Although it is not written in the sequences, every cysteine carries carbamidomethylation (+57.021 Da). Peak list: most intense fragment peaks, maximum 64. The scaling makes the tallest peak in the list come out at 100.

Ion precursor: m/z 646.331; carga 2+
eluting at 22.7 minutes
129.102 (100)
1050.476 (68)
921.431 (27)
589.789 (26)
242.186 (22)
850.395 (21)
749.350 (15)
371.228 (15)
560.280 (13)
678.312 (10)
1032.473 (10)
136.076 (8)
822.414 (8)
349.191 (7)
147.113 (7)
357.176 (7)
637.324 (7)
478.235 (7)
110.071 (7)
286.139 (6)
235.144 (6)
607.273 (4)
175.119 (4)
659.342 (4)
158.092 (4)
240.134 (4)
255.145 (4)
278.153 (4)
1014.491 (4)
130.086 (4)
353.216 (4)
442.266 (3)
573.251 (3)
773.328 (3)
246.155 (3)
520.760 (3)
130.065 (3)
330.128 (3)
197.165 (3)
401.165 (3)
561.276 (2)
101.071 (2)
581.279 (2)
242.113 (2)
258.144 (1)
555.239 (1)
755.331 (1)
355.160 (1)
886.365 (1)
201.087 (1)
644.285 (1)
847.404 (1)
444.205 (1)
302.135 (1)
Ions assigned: 129.102 y1-H2O, 1050.476 y10, 921.431 y9, 589.789 y11²⁺, 242.186 b2, 850.395 y8, 749.350 y7, 371.228 b3, 678.312 y6, 1032.473 y10-H2O, 349.191 y3, 147.113 y1, 637.324 precursor-H2O²⁺, 478.235 y4, 607.273 y5, 240.134 internal KE-H2O, 278.153 y2, 130.086 y1-NH3, 353.216 b3-H2O, 442.266 b4, 330.128 internal AEE, 401.165 internal AAEE, 581.279 y11-NH3²⁺, 258.144 internal KE, 201.087 internal EA, 302.135 internal EAT
ID: LKEATAAEEAMK
Assignment confidence: confident
Modified residues: none
Molecular formula: C54H94N14O20S
Explained intensity: 78%
Cleavages seen: 11 of 11
From protein: Uncharacterized protein (BN1205_097440, B9PIK4)
Residues: 201-212
Organism: Toxoplasma gondii
Neutral mass: 1290.647 Da
Order taken from the database: none

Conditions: Sample origin: Toxoplasma gondii RH. The sample: strain: RH Δku80 TATi; material: tachyzoites; treatment: biotin; dose: 150 µM; time: 24 h; medium: ED1 medium in human foreskin fibroblasts; extract: streptavidin pulldown. Cleavage enzyme: trypsin. The instrument in this experiment was Q Exactive.